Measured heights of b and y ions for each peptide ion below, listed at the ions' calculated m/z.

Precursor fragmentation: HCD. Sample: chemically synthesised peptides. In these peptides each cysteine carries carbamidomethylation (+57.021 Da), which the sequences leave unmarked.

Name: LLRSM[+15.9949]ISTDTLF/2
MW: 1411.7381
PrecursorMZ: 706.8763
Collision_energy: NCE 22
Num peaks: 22
166.086 12 y1
227.175 2 b2
279.170 31 y2
380.218 4 y3
383.277 3 b3
459.758 1 b8++
495.245 2 y4
517.271 11 b9++
567.795 100 b10++
596.293 3 y5
617.344 4 b5
624.337 46 b11++
683.325 5 y6
730.428 16 b6
796.409 2 y7
817.460 7 b7
918.508 7 b8
1030.476 1 y9
1033.535 12 b9
1134.582 49 b10
1186.577 2 y10
1247.666 10 b11

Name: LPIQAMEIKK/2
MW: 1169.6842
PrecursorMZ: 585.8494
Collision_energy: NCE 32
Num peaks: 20
147.113 18 y1
211.144 39 b2
275.208 12 y2
324.228 5 b3
388.292 10 y3
424.239 4 y7++
452.287 6 b4
480.781 8 y8++
517.334 3 y4
523.324 4 b5
529.307 100 y9++
648.375 10 y5
654.364 2 b6
719.412 29 y6
783.407 15 b7
847.471 43 y7
896.491 4 b8
960.555 34 y8
1024.586 2 b9
1057.607 13 y9

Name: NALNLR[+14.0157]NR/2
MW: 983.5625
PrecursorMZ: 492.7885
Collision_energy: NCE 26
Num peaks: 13
175.119 60 y1
186.087 100 b2
289.162 27 y2
299.171 74 b3
343.706 11 y5++
400.248 15 y6++
413.214 13 b4
435.767 38 y7++
526.298 12 b5
686.406 30 y5
696.415 14 b6
799.490 11 y6
810.458 57 b7

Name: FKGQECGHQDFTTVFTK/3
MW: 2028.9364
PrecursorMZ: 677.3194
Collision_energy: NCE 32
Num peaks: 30
147.113 27 y1
248.160 37 y2
276.171 33 b2
333.192 2 b3
395.229 37 y3
472.706 6 b8++
494.297 8 y4
536.735 6 b9++
590.293 2 b5
594.249 11 b10++
595.345 8 y5
612.306 7 y10++
640.817 2 y11++
667.783 5 b11++
718.307 4 b12++
720.832 11 y12++
768.830 9 b13++
785.354 10 y13++
807.345 2 b7
818.365 9 b14++
843.461 11 y7
849.383 5 y14++
877.894 100 y15++
891.899 3 b15++
941.941 6 y16++
944.404 7 b8
958.488 18 y8
1086.547 11 y9
1223.605 2 y10
1280.627 2 y11

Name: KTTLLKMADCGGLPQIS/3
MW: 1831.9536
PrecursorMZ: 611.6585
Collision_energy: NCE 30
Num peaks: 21
106.050 8 y1
219.134 23 y2
230.150 3 b2
331.198 1 b3
343.234 1 b6++
444.245 4 y4
557.366 18 b5
610.312 2 b11++
638.823 29 b12++
685.461 4 b6
695.365 100 b13++
743.891 14 b14++
751.889 6 y14++
807.921 40 b15++
816.501 3 b7
887.538 2 b8
946.430 5 y9
1002.565 3 b9
1017.467 2 y10
1276.639 3 b12
1389.723 20 b13